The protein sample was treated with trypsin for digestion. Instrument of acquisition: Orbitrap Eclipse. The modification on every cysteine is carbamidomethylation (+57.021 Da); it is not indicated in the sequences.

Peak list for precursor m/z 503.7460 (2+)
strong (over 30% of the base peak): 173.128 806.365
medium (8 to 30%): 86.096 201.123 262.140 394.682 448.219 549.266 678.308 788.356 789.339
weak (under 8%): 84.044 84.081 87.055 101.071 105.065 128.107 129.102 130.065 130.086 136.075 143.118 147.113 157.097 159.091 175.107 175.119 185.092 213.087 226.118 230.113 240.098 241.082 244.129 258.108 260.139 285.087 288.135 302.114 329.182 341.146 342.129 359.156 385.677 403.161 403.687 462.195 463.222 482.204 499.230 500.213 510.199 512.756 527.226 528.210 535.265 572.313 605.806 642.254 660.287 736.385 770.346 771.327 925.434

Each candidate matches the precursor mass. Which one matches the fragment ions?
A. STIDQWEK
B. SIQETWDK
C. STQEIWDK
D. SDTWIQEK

Option B. Totals of matched b and y ions: 1 for A, 9 for B, 3 for C and 1 for D.

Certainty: high
Matched peaks: imm. E-H2O = 84.044, imm. K-NH3 = 84.081, imm. L/I = 86.096, imm. Q = 101.071, y_1-H2O+ = 129.102, y_1-NH3+ = 130.086, y_1+ = 147.113, imm. W = 159.091, a_2+ = 173.128, b_2+ = 201.123, internal QE-CO = 230.113, internal QE-H2O = 240.098, y_2-H2O+ = 244.129, internal QE = 258.108, internal TW-CO = 260.139, y_2+ = 262.140, internal TW = 288.135, internal WD = 302.114, b_3+ = 329.182, internal QET-H2O = 341.146, internal QET = 359.156, y_6-H2O++ = 394.682, internal TWD = 403.161, y_6++ = 403.687, y_3+ = 448.219, y_4+ = 549.266, y_5+ = 678.308, y_6-H2O+ = 788.356, y_6-NH3+ = 789.339, y_6+ = 806.365